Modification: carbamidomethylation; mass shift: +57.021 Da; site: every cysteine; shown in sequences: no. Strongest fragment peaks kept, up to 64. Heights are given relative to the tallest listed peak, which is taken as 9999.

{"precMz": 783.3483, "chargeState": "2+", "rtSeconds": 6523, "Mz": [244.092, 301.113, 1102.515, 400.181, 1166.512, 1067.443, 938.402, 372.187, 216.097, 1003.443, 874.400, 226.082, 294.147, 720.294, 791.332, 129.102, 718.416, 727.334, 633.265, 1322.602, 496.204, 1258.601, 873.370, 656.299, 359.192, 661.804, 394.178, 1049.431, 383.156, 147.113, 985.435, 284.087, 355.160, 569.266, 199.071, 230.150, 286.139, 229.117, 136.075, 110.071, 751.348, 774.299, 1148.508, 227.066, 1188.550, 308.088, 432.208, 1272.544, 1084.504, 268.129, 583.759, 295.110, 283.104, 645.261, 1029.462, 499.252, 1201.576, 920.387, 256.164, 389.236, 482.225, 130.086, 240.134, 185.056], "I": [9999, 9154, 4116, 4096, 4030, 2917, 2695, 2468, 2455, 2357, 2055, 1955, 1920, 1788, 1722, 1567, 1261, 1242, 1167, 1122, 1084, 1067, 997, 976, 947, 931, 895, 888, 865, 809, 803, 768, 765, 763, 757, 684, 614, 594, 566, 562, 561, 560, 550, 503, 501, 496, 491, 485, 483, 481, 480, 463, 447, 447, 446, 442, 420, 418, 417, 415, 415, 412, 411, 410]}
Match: NEGVVEFASHSDM[Oxidation]K (99%)
Formula: C65H100N18O25S | Theoretical neutral mass: 1564.6828 Da | Share of listed intensity explained: 87% | Bond coverage: 11 of 13 | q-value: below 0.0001 | Protein match: Serine/arginine-rich splicing factor 5 (srsf5a, Q6TGT9) | Residues: 150-163 | Protein's organism: Danio rerio | Precursor neutral mass: 1564.682 Da | Order not shown by the fragments: N1-E2, S11-D12
Ions assigned: 110.071 [immonium H]; 129.102 [y1-H2O]; 130.086 [y1-NH3]; 147.113 [y1]; 216.097 [a2]; 226.082 [b2-H2O]; 227.066 [b2-NH3]; 229.117 [internal VE]; 230.150 [y2-CH4SO]; 244.092 [b2]; 256.164 [internal GVV]; 268.129 [internal EGV-H2O]; 283.104 [b3-H2O]; 284.087 [b3-NH3]; 286.139 [internal EGV]; 294.147 [y2]; 301.113 [b3]; 372.187 [a4]; 383.156 [b4-NH3]; 400.181 [b4]; 432.208 [y4-CH4SO]; 482.225 [b5-NH3]; 496.204 [y4]; 499.252 [b5]; 569.266 [y5-CH4SO]; 583.759 [y10++]; 633.265 [y5]; 656.299 [y6-CH4SO]; 661.804 [y12++]; 720.294 [y6]; 727.334 [y7-CH4SO]; 751.348 [parent-CH4SO++]; 774.299 [y7-NH3]; 791.332 [y7]; 874.400 [y8-CH4SO]; 920.387 [y8-H2O]; 938.402 [y8]; 1003.443 [y9-CH4SO]; 1049.431 [y9-H2O]; 1067.443 [y9]; 1102.515 [y10-CH4SO]; 1148.508 [y10-H2O]; 1166.512 [y10]; 1201.576 [y11-CH4SO]; 1258.601 [y12-CH4SO]; 1272.544 [b12]; 1322.602 [y12]

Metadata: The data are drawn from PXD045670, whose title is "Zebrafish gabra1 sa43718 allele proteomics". The sample is from Danio rerio. Sample conditions: material: whole brain homogenate. Cleavage enzyme: trypsin. Analysis was carried out on Q Exactive.